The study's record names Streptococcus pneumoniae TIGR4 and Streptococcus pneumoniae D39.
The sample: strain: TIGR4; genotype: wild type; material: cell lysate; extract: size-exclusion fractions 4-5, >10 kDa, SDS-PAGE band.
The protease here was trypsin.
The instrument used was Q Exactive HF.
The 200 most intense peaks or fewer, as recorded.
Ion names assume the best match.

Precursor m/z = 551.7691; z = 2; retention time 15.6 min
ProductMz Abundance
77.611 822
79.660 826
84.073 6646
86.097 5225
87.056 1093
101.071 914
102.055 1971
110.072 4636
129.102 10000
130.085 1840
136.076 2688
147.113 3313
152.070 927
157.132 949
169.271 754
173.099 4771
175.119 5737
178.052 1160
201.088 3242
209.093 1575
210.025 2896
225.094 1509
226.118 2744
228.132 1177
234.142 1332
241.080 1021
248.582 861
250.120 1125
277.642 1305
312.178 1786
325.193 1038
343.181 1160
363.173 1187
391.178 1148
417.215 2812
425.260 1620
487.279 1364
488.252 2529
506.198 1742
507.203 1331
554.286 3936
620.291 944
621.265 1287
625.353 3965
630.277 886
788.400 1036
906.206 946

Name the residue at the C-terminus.
R (arginine).

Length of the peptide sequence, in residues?
Number of residues: 9.

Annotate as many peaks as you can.
immonium L/I 86.097 | immonium N 87.056 | immonium E 102.055 | immonium H 110.072 | immonium Y 136.076 | y1 175.119 | b2 201.088 | y2 312.178 | y3 425.260 | y5 625.353 | y6 788.400

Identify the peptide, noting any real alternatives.
AENYAEIHR
ID confidence: high, 99%